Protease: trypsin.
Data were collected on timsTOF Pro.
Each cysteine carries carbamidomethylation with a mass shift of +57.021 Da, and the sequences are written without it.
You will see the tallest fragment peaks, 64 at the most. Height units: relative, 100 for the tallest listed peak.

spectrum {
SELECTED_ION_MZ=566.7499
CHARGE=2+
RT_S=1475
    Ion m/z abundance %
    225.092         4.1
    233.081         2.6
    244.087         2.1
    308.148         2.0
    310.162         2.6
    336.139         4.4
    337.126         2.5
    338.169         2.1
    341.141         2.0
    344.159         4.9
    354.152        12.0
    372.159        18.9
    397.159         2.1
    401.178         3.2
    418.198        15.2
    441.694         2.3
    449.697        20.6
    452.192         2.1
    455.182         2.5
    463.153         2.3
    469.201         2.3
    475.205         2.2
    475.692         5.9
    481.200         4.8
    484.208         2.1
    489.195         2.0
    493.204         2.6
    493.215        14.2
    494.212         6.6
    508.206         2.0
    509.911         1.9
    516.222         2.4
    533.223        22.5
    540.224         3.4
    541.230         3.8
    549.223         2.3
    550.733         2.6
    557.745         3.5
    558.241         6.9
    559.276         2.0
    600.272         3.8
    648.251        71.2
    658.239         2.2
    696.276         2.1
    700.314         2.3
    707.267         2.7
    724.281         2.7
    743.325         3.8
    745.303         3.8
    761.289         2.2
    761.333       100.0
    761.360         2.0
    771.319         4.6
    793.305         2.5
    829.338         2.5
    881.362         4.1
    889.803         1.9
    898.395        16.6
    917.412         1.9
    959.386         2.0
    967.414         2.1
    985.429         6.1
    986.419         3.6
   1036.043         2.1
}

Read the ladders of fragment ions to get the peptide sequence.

Neutral precursor mass: 1131.485 Da, from m/z 566.7499 at charge 2+.

y fragments, read from the C-terminus, starting with one water and one proton (19.018):
y(n) 418.198: +399.180 = an unassigned stretch
y(n) 533.223: +115.025 = D
y(n) 648.251: +115.028 = D
y(n) 761.333: +113.082 = L/I
y(n) 898.395: +137.062 = H
y(n) 985.429: +87.034 = S
How far from the last y ion to MH+? 147.06 = F

From the N-terminus, the b series, with one proton (1.007) as its origin:
b(n) 372.159: +371.152 = an unassigned stretch
b(n) 600.272: +228.113 = a gap that could be D + L/I, or E + V, or M + P
b(n) 829.338: +229.066 = a gap that could be D + N
Spacing between the final b ion and MH+ minus water: 285.14 = a gap that could be E + R, or V + W

Between the cleavages of b 829.338 and y 418.198, by the precursor mass: 114.04 = N

These singly charged ions give only part of the sequence: FSHLDDN[285.14 Da]. I and L are not distinguished.

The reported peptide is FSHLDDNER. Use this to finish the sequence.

ER accounts for the 285.14 gap (calc. 285.144).
The peptide's calculated mass is 1131.495 Da.

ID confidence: 99%
Annotation:
418.198  y3
533.223  y4
648.251  y5
761.333  y6
898.395  y7
449.697  y7^2+
985.429  y8
493.215  y8^2+
372.159  b3
600.272  b5
829.338  b7
401.178  y3-17
743.325  y6-18
881.362  y7-17
967.414  y8-18
484.208  y8-18^2+
354.152  b3-18
557.745  p-18^2+
558.241  p-17^2+
481.200  internal HLDD